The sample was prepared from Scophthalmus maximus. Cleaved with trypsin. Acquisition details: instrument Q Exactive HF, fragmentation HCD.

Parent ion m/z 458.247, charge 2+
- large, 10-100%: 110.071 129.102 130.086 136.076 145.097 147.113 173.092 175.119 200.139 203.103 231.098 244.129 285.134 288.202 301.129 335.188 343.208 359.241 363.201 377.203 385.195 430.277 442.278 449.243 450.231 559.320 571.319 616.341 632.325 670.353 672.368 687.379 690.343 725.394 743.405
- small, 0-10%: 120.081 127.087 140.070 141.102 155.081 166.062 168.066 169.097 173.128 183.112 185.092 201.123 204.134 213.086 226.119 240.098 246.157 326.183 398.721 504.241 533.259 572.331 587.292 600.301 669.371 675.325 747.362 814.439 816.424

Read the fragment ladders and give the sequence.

Since the precursor at m/z 458.247 has charge 2+, its neutral mass is 914.479 Da.

For the y series, read from the C-terminus and start from water plus a proton (19.018):
y1 175.119: +156.101 = R
y2 246.157: +71.038 = A
y3 343.208: +97.051 = P
y4 442.278: +99.070 = V
y5 571.319: +129.041 = E
y6 672.368: +101.049 = T
y7 743.405: +71.037 = A
y8 814.439: +71.034 = A
Delta mass, final y ion to intact peptide (MH+): 101.05 = T

Reading from the N-terminal end, the b series starts at a proton (1.007):
b2 173.092: +172.085 = a gap that fits A + T (order open)
b3 244.129: +71.037 = A

The sequence assigned to this spectrum is TAATEVPAR, and its computed mass is 914.482 Da.

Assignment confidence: almost certain
Fragment ions:
y1+ +R: 175.119
y2+ +A: 246.157
y3+ +P: 343.208
y4+ +V: 442.278
y5+ +E: 571.319
y6+ +T: 672.368
y7+ +A: 743.405
y8+ +A: 814.439
b2+ +TA: 173.092
b3+ +A: 244.129
y3-NH3+: 326.183
y7-H2O+: 725.394
y7-H2O++: 363.201
y8-H2O++: 398.721
b2-H2O+: 155.081
b3-H2O+: 226.119
a2+: 145.097
precursor-H2O++: 449.243
internal-PA-CO: 141.102
internal-PA: 169.097
internal-TE-CO: 203.103
internal-TE-H2O: 213.086
internal-TE: 231.098